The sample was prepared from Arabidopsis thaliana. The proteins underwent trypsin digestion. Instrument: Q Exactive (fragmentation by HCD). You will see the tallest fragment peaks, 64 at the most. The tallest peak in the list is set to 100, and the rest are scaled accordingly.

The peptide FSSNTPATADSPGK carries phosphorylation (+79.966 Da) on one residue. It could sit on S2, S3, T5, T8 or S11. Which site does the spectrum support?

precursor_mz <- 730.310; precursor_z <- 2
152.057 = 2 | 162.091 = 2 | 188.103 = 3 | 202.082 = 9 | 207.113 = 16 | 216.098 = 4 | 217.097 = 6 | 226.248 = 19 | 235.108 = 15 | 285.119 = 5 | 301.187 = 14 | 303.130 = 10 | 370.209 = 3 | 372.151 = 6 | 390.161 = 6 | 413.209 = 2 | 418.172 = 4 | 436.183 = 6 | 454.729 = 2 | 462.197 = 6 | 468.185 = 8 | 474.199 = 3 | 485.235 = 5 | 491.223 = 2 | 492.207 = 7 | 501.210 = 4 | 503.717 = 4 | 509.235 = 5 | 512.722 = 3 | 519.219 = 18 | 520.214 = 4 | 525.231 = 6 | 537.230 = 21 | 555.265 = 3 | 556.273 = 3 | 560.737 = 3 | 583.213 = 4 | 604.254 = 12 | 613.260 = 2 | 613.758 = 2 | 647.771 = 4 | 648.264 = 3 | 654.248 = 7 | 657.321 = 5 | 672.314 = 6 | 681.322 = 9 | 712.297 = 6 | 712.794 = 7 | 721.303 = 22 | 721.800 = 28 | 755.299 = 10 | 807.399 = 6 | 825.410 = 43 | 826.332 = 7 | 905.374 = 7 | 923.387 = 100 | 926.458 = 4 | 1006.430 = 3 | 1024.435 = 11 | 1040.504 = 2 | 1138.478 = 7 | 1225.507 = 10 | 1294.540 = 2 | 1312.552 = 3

Compatible with y4 at 468.185, y5 at 583.213 and y6 at 654.248: S11. Not compatible: T8. S11, not T5, is consistent with b5 at 537.230, y7 at 755.299 and y9 at 923.387. A modification at S11 accounts for b5 at 537.230, y9 at 923.387 and y10 at 1024.435, whereas one at S3 does not. Answer: S11 (FSSNTPATADS(ph)PGK).

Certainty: confident, 99%
Fragment matches: 188.103 is int(NT-CO), 202.082 is int(SN), 207.113 is a2, 216.098 is int(NT), 217.097 is b2-H2O, 235.108 is b2, 285.119 is int(SNT-H2O), 301.187 is y3, 303.130 is int(SNT), 370.209 is y4-H3PO4, 390.161 is int(SSNT), 413.209 is y9-H3PO4^2, 418.172 is b4-H2O, 436.183 is b4, 462.197 is y9^2, 468.185 is y4, 485.235 is y5-H3PO4, 503.717 is y10-H2O^2, 509.235 is a5, 512.722 is y10^2, 519.219 is b5-H2O, 537.230 is b5, 556.273 is y6-H3PO4, 560.737 is y11-H2O^2, 583.213 is y5, 604.254 is y12-H2O^2, 613.260 is y12^2, 613.758 is y12^2 M+1, 647.771 is y13-H2O^2, 648.264 is y13-NH3^2, 654.248 is y6, 657.321 is y7-H3PO4, 681.322 is precursor-H3PO4^2, 721.303 is precursor-H2O^2, 721.800 is precursor-NH3^2, 755.299 is y7, 825.410 is y9-H3PO4, 826.332 is y8, 905.374 is y9-H2O, 923.387 is y9, 926.458 is y10-H3PO4, 1006.430 is y10-H2O, 1024.435 is y10, 1040.504 is y11-H3PO4, 1138.478 is y11, 1225.507 is y12, 1294.540 is y13-H2O, 1312.552 is y13